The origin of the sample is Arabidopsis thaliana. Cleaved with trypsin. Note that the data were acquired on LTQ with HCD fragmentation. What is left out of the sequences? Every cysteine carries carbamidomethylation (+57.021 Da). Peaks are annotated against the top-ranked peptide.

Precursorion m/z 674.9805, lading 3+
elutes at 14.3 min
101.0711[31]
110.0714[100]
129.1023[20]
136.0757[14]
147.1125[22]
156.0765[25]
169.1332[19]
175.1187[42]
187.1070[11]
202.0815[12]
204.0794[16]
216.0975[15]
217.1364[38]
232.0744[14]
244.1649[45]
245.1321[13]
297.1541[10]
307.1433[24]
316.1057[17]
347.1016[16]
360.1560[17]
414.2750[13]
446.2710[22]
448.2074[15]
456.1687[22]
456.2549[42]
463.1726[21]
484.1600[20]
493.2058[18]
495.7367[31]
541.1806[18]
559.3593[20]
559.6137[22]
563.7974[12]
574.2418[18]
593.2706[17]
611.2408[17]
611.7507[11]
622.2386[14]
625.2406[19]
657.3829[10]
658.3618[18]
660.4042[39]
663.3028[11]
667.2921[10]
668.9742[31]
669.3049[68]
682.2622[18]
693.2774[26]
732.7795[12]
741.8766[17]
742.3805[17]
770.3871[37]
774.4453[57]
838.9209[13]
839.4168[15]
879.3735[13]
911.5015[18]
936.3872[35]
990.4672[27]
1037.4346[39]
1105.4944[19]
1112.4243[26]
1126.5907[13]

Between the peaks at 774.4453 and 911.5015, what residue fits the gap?
With a residue mass of 137.0589, histidine (H) matches the gap of 137.0562.

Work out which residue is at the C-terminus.
It is arginine (R).

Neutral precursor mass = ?
2021.920 Da. Working: subtract the proton mass 1.00728 from the m/z, then multiply by 3.

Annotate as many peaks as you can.
175.1187 y1 +R | 446.2710 y4 +VTA | 559.3593 y5 +I | 660.4042 y6 +T | 774.4453 y7 +N | 911.5015 y8 +H | 456.2549 y8²⁺ | 1126.5907 y11 +SGA | 563.7974 y11²⁺ | 741.8766 y14²⁺ +PCV | 770.3871 y15²⁺ +G | 838.9209 y16²⁺ +H | 559.6137 y16³⁺ | 232.0744 b2 +CA | 347.1016 b3 +D | 484.1600 b4 +H | 541.1806 b5 +G | 1112.4243 b11 | 625.2406 b12²⁺ +H | 682.2622 b13²⁺ +N | 204.0794 a2 | 668.9742 p-H2O³⁺ | 669.3049 p-NH3³⁺ | 187.1070 int VS | 216.0975 int NT | 110.0714 H immonium | 742.3805 y14²⁺ iso1 | 839.4168 y16²⁺ iso1

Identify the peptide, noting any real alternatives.
- CADHGPCVSGAHNTIVTAR (confident, 99%)